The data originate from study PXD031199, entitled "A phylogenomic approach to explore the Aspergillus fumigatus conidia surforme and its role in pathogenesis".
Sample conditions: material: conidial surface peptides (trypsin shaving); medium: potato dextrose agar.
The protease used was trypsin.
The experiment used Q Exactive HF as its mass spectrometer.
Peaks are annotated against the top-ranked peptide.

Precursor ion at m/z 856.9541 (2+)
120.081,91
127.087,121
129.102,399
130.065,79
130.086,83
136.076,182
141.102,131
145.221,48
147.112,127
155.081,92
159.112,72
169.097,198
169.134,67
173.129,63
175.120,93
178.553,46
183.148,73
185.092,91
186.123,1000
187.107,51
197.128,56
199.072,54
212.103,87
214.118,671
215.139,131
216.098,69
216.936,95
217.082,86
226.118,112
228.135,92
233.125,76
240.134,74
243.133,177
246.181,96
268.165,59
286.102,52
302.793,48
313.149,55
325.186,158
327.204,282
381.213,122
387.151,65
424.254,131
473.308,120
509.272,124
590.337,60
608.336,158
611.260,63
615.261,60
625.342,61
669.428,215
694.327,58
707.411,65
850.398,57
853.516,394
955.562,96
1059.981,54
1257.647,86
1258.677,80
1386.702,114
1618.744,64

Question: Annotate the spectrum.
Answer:
a2	186.123
b2	214.118
y1-H2O	129.102
y8	853.516
b3	327.204
y6	669.428
int IE	243.133
int PVQ	325.186
int PSPVQV	608.336
int IE-CO	215.139
int PVQV	424.254
y1	147.112
int PSPVQ	509.272
int PSPV	381.213
y4	473.308
y13	1386.702
y2	246.181
int VQ	228.135
int PS	185.092
int ES	217.082
y1-NH3	130.086
int PV-CO	169.134
int PV	197.128
int ES-H2O	199.072

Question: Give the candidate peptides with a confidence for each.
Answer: NVIESDTTPSPVQVVK (confidence 0.99)

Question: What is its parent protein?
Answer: Agmatine deiminase 1 (IFM53868_07400, A0ABQ1B5F3, Aspergillus udagawae), residues 159 to 174 (not unique: other genes encoding it, 4).

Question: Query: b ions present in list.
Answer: b2 and b3.